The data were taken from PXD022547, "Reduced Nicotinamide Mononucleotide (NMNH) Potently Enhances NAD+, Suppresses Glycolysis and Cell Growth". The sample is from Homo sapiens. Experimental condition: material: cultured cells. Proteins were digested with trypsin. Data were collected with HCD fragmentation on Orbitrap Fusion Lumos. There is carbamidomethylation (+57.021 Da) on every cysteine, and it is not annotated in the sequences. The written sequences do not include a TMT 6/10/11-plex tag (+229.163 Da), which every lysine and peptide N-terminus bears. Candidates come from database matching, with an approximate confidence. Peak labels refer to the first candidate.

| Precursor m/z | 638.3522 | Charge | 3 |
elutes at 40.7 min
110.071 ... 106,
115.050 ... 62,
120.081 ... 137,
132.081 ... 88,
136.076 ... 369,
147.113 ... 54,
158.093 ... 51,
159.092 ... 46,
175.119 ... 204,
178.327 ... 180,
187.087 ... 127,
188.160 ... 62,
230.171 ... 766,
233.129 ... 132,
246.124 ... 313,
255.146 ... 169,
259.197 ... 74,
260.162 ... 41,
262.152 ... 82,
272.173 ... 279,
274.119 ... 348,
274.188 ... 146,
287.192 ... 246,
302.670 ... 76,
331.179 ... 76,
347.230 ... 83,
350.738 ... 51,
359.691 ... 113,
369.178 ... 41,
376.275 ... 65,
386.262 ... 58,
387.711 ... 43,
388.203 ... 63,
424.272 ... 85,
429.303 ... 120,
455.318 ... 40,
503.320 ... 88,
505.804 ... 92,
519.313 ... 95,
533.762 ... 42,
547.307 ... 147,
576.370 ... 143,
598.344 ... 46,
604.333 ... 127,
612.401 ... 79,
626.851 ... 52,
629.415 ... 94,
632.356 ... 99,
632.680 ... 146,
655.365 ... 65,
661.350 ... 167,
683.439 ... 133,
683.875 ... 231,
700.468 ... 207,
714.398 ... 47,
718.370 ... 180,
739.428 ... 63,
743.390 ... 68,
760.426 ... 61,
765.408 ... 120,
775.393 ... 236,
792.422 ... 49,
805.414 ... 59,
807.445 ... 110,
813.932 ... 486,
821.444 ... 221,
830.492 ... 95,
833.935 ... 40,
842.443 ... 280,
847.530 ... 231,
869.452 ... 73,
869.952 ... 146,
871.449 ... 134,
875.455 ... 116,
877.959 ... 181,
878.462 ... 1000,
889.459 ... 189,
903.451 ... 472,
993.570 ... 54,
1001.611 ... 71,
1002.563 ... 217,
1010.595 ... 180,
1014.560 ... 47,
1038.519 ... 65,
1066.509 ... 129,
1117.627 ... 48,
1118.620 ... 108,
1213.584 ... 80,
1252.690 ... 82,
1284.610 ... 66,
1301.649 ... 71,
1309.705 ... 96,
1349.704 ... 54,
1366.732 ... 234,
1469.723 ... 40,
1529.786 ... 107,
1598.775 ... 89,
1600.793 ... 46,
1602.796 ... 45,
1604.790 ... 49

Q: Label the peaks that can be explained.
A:
tag ion 230.171
y_13^2 813.932
b_8 903.451
imm(Y) 136.076
y_2 272.173
b_1 287.192
b_7 775.393
y_11 1366.732
y_5 847.530
y_11^2 683.875
b_12^2 821.444
y_4 700.468
y_1 175.119
y_6 1010.595
b_6 718.370
y_2-NH3 255.146
b_5 661.350
b_3 547.307
parent-NH3^3 632.680
internal-FAK 576.370
imm(F) 120.081
y_4-NH3 683.439
b_9 1066.509
b_4 604.333
internal-AK 429.303
y_12^2 765.408
a_8 875.455
y_12 1529.786
parent-H2O^3 632.356
y_10 1309.705
a_3 519.313
y_6^2 505.804
y_5^2 424.272
y_9 1252.690
b_10 1213.584
y_3-NH3 612.401
a_1 259.197
b_11 1284.610
y_10^2 655.365
a_9 1038.519
internal-GG 115.050
y_13-NH3^2 805.414
y_11-NH3 1349.704
y_6-NH3 993.570
y_9^2 626.851
y_4^2 350.738
y_1-NH3 158.093
y_8^2 598.344
internal-KP 455.318

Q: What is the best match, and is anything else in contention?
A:
1. GPYGGGGQYFAKPR - 0.99

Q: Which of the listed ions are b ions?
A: b1, b3, b4, b5, b6, b7, b8, b9, b10, b11 and b12.

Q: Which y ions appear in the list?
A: y1, y2, y4, y5, y6, y8, y9, y10, y11, y12 and y13.